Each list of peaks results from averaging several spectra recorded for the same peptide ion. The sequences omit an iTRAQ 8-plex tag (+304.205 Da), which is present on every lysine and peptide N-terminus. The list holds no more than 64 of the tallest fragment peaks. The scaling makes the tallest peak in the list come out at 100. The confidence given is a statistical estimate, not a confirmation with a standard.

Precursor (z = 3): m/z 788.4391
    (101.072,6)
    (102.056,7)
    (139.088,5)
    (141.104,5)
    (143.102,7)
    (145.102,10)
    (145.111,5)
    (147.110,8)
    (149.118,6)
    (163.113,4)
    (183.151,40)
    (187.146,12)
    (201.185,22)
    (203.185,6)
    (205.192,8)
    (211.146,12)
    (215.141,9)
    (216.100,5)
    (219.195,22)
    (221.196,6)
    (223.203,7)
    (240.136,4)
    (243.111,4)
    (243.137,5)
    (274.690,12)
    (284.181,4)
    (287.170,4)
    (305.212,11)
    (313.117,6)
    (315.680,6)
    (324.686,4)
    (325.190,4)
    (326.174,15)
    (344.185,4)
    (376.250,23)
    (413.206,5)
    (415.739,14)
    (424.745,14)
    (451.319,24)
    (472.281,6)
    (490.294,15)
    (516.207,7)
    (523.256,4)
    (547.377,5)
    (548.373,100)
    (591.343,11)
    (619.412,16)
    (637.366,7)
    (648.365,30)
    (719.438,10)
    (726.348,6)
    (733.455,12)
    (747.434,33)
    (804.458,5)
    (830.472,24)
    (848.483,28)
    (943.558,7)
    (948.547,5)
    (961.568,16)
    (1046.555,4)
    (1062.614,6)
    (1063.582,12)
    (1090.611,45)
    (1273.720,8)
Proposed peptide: ANTGVTLEPIN(deam)SQNAPK (confidence 0.98)
PTMs: deamidation on N11
Elemental formula: C88[13C]14H171N27[15N]2O34
Calculated mass: 2362.2954 Da
Share of listed intensity explained: 74%
Identified fragments: 101.072 [imm Q], 102.056 [imm E], 183.151 [int PI-CO], 187.146 [int TL-CO], 211.146 [int PI], 215.141 [int TL], 216.100 [int NT], 243.111 [int QN], 243.137 [int LE], 274.690 [y2++], 305.212 [whole tag], 326.174 [int PIN(deam)], 344.185 [int TLE], 376.250 [b1], 413.206 [int PIN(deam)S], 451.319 [y1], 472.281 [b2-H2O], 490.294 [b2], 548.373 [y2], 591.343 [b3], 619.412 [y3], 637.366 [y9++], 648.365 [b4], 719.438 [a5], 733.455 [y4], 747.434 [b5], 830.472 [b6-H2O], 848.483 [b6], 943.558 [b7-H2O], 948.547 [y6], 961.568 [b7], 1046.555 [y7-NH3], 1062.614 [a8], 1063.582 [y7], 1090.611 [b8], 1273.720 [y9]

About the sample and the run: This sample is of Escherichia coli origin. Peptide fragmentation: HCD.